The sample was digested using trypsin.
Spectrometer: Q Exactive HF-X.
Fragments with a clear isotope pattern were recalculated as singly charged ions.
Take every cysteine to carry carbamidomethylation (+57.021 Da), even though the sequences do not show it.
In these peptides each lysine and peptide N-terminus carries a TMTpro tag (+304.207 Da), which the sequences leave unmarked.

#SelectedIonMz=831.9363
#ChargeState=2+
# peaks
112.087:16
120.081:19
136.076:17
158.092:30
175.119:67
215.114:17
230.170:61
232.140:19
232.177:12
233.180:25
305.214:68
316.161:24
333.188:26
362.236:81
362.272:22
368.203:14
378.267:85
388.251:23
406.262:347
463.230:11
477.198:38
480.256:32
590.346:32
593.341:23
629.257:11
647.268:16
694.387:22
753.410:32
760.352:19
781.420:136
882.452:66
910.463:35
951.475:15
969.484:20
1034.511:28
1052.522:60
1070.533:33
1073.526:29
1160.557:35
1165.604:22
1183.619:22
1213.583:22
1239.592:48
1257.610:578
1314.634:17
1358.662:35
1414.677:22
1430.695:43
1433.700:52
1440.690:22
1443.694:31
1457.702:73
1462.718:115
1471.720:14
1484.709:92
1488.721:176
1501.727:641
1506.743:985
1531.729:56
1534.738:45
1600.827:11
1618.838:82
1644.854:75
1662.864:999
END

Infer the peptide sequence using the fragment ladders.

The precursor sits at m/z 831.9363 with charge 2+, so the neutral mass is 1661.858 Da.

y ladder, read from the C-terminal end, beginning with water plus a proton (19.018):
y1 175.119: +156.101 = R
y2 232.140: +57.021 = G
y3 333.188: +101.048 = T
y4 480.256: +147.068 = F
y5 593.341: +113.085 = L/I
y6 694.387: +101.046 = T
y7 781.420: +87.033 = S
y8 910.463: +129.043 = E
y9 1073.526: +163.063 = Y
y10 1160.557: +87.031 = S
y11 1257.610: +97.053 = P
Step from the last y ion to MH+: 405.26 = T with the terminal +304.21

b ladder from the N-terminus, baseline proton = 1.007:
b1 406.262: +405.255 = T with the terminal +304.21
b3 590.346: +184.084 = perhaps P + S (order unknown)
b4 753.410: +163.064 = Y
b5 882.452: +129.042 = E
b6 969.484: +87.032 = S
b7 1070.533: +101.049 = T
b8 1183.619: +113.086 = L/I

The matched sequence, TPSYESTLFTGR, has a theoretical mass of 1661.859 Da. The masses do not tell L from I, so that choice is not read from the ladders.

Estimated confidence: very strong
Annotated peaks:
ion	m/z
y1	175.12
y2	232.14
y3	333.19
y4	480.26
y5	593.34
y6	694.39
y7	781.42
y8	910.46
y9	1073.53
y10	1160.56
y11	1257.61
b1	406.26
b3	590.35
b4	753.41
b5	882.45
b6	969.48
b7	1070.53
b8	1183.62
y1-NH3	158.09
y2-NH3	215.11
y3-NH3	316.16
y4-NH3	463.23
y11-H2O	1239.59
b6-H2O	951.48
b7-H2O	1052.52
b8-H2O	1165.60
a1	378.27
precursor	1662.86
int. PSYE	477.20
immonium R-NH3	112.09
immonium F	120.08
immonium Y	136.08
whole tag	305.21